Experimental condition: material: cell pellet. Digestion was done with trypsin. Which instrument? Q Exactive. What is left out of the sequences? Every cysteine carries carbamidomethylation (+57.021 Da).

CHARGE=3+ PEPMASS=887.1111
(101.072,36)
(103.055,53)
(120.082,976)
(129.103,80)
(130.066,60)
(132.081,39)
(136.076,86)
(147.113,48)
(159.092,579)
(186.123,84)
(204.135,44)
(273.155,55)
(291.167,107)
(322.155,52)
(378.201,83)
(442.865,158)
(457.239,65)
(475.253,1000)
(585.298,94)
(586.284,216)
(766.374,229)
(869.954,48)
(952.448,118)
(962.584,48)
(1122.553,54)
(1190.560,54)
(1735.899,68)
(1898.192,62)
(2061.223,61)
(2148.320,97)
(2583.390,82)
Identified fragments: 101.072 -> imm(Q) | 120.082 -> imm(F) | 129.103 -> y1-18 | 136.076 -> imm(Y) | 147.113 -> y1 | 159.092 -> imm(W) | 186.123 -> y2-18 | 204.135 -> y2 | 273.155 -> y3-18 | 291.167 -> y3 | 378.201 -> y4 | 457.239 -> y5-18 | 475.253 -> y5 | 585.298 -> y6-18 | 586.284 -> y6-17 | 766.374 -> y7 | 952.448 -> y8 | 1122.553 -> y10 | 1190.560 -> b11
Proposed peptide: LSTGNVNLFEDFLSGLWYQPSSGK - 90%
Error: +5.6 ppm
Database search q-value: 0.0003
Measured neutral mass: 2658.311 Da
Order not fixed by the main ion series: L1-D11, F12-S14, G15-L16, Y18-Q19